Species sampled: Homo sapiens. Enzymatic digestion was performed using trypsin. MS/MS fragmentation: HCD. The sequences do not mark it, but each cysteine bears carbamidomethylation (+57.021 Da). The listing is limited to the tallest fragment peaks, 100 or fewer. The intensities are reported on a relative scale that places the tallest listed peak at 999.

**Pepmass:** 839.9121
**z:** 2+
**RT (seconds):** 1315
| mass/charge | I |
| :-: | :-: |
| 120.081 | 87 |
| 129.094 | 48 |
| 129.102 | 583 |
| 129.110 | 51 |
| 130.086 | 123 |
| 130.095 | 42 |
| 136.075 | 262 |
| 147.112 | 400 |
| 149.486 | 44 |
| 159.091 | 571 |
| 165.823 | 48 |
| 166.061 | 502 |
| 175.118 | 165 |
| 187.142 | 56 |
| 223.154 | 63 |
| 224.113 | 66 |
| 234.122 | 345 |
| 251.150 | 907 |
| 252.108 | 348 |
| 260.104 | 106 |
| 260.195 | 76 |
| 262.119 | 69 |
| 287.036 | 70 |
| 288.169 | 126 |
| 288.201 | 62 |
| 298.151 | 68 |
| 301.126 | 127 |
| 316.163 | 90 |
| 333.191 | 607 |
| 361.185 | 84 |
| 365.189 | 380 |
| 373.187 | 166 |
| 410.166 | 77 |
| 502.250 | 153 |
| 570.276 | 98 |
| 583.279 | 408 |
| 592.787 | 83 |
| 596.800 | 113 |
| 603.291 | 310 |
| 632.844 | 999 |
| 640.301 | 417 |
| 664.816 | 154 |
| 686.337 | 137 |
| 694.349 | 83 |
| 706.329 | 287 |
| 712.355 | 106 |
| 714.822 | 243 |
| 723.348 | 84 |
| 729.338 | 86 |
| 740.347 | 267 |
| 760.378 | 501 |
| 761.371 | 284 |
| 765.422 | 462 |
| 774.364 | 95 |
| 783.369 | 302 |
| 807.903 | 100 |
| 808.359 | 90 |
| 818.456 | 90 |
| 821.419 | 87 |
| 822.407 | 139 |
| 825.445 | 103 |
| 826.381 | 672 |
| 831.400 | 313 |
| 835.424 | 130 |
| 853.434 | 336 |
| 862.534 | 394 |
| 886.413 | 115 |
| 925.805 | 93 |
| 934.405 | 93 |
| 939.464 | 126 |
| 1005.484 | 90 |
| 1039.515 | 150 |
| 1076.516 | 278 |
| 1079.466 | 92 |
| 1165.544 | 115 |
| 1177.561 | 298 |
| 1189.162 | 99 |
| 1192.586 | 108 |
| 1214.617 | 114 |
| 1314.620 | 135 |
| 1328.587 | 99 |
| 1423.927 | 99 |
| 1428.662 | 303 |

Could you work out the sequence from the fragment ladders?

Precursor neutral mass is 1677.810 Da (m/z 839.9121, charge state 2+).

The y ladder begins at 19.018 (water plus a proton) and is read from the C-terminus:
y1 147.112: +128.094 = K
y2 333.191: +186.079 = W
y4 583.279: +250.088 = a gap consistent with S + Y
y5 640.301: +57.022 = G
y6 826.381: +186.080 = W
y7 939.464: +113.083 = L/I
y8 1076.516: +137.052 = H
y9 1177.561: +101.045 = T
y10 1314.620: +137.059 = H
y11 1428.662: +114.042 = N
The gap from the last y ion to the whole peptide (MH+) is 250.15, which corresponds to a gap consistent with H + L/I

b ions, from the N-terminus, starting at a proton (1.007):
b2 251.150: +250.143 = a gap consistent with H + L/I
b3 365.189: +114.039 = N
b4 502.250: +137.061 = H
b5 603.291: +101.041 = T
b6 740.347: +137.056 = H
b7 853.434: +113.087 = L/I
b8 1039.515: +186.081 = W

Partial sequence: <gap 250.143>NHTHLWG<gap 250.088>WK. L stands for leucine or isoleucine, which have the same mass.

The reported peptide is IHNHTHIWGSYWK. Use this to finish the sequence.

- IH: calculated 250.143, observed 250.143
- SY: calculated 250.095, observed 250.088
Peptide mass: 1677.816 Da (calculated).

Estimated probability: 0.99
Matched peaks: 147.112 -> y1, 333.191 -> y2, 583.279 -> y4, 640.301 -> y5, 826.381 -> y6, 939.464 -> y7, 1076.516 -> y8, 1177.561 -> y9, 1314.620 -> y10, 1428.662 -> y11, 783.369 -> y12^2+, 251.150 -> b2, 365.189 -> b3, 502.250 -> b4, 603.291 -> b5, 740.347 -> b6, 853.434 -> b7, 1039.515 -> b8, 129.102 -> y1-H2O, 130.086 -> y1-NH3, 316.163 -> y2-NH3, 808.359 -> y6-H2O, 706.329 -> y11-NH3^2+, 774.364 -> y12-H2O^2+, 835.424 -> b7-H2O, 1165.544 -> b10-H2O, 664.816 -> b11-H2O^2+, 223.154 -> a2, 712.355 -> a6, 831.400 -> parent-NH3^2+, 224.113 -> int(HN-CO), 252.108 -> int(HN), 136.075 -> imm. Y, 159.091 -> imm. W